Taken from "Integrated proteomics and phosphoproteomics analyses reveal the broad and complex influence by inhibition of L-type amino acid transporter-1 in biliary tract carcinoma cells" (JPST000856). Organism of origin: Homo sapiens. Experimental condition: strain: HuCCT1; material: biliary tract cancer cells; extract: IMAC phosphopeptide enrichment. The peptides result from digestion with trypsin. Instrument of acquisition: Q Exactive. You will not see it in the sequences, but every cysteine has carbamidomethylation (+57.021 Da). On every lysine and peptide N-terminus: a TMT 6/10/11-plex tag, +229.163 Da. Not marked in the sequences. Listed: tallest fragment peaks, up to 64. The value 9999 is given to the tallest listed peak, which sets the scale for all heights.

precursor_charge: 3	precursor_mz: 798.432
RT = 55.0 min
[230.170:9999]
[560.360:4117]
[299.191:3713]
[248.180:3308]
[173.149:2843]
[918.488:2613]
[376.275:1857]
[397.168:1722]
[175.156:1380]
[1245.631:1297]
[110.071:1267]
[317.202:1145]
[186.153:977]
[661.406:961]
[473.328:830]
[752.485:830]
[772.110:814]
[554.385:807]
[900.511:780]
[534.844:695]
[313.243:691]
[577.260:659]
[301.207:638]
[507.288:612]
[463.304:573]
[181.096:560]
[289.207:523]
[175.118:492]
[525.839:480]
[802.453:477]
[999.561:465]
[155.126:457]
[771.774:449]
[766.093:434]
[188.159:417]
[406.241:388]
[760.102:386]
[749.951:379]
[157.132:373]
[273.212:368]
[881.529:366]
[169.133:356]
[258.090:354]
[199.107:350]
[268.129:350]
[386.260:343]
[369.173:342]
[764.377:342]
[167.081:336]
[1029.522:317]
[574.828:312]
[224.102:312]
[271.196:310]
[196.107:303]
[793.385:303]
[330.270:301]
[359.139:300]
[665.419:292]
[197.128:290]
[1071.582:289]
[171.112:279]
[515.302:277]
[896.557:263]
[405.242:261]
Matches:
  S(ph)PTPVKPTEPCTPSK (very strong)
Mods: phosphorylation on S1
Molecular formula: C94[13C]12H177N21[15N]3O33PS
Backbone bonds with an ion: 7 of 14
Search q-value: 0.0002
From protein: BCL-6 corepressor-like protein 1 (BCORL1, Q5H9F3)
Organism: Homo sapiens
Neutral mass: 2392.274 Da
Annotated peaks:
mz,ion
230.170,tag ion
560.360,y3
918.488,y6
376.275,y1
397.168,b1
1245.631,y9
661.406,y4
752.485,internal PTPVK
554.385,internal PVK
577.260,b3-H2O
463.304,y2
525.839,b6-H3PO4 2+
881.529,internal PVKPTE
369.173,a1
1029.522,y7-H2O
574.828,b6 2+
359.139,internal PCT